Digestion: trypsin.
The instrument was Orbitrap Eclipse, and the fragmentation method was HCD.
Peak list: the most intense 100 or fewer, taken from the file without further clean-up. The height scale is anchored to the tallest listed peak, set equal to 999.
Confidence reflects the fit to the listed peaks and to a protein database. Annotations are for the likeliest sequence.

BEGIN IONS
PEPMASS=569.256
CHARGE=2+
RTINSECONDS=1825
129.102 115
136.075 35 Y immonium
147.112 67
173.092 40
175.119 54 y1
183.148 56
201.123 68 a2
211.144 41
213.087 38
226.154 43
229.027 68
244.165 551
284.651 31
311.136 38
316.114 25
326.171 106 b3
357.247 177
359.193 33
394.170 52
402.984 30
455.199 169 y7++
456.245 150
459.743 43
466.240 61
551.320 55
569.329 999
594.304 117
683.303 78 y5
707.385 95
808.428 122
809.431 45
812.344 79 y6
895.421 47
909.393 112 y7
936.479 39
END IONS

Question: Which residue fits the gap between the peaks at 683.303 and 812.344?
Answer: Gap: 129.041 | Match: glutamate (E) | Residue mass: 129.043

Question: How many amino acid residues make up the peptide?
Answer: It contains 9 residues.

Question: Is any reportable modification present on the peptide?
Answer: Negative.

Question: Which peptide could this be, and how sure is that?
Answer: EVPEEYSER
Probability correct: 0.98

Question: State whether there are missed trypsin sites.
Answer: Zero missed sites.